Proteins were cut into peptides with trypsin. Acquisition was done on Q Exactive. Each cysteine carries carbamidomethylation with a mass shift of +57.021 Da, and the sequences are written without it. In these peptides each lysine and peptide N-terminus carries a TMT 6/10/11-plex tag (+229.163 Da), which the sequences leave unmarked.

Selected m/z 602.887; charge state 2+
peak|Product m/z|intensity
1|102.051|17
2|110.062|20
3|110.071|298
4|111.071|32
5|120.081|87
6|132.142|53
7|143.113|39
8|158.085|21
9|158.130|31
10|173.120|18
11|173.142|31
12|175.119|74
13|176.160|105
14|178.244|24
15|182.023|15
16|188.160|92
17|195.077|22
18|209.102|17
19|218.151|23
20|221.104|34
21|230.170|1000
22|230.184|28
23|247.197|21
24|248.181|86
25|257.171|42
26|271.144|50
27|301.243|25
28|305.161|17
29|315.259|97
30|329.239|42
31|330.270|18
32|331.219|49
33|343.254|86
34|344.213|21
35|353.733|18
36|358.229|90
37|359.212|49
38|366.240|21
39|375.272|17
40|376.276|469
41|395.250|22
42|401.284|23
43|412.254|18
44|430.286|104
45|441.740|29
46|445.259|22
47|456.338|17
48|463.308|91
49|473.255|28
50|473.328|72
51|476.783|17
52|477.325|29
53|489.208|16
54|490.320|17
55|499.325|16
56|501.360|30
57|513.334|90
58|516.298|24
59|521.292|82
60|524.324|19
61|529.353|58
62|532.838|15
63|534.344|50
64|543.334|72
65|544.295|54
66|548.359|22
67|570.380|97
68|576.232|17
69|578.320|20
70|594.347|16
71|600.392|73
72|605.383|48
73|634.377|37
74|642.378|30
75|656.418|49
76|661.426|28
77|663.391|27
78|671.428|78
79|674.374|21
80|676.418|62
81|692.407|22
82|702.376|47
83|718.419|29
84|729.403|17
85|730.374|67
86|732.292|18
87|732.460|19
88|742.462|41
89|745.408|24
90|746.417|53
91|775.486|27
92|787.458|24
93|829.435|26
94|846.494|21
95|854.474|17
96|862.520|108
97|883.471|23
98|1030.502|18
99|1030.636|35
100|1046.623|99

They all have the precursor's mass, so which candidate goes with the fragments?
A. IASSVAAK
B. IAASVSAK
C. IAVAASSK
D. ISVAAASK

Final answer: D, ISVAAASK. Matches (b and y ions) = 3 for A, 5 for B, 6 for C and 13 for D.

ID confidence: 99%
Ions assigned:
mz,ion
230.170,tag ion
315.259,a1
343.254,b1
376.276,y1
430.286,b2
463.308,y2
501.360,a3
529.353,b3
534.344,y3
600.392,b4
605.383,y4
671.428,b5
676.418,y5
742.462,b6
775.486,y6
862.520,y7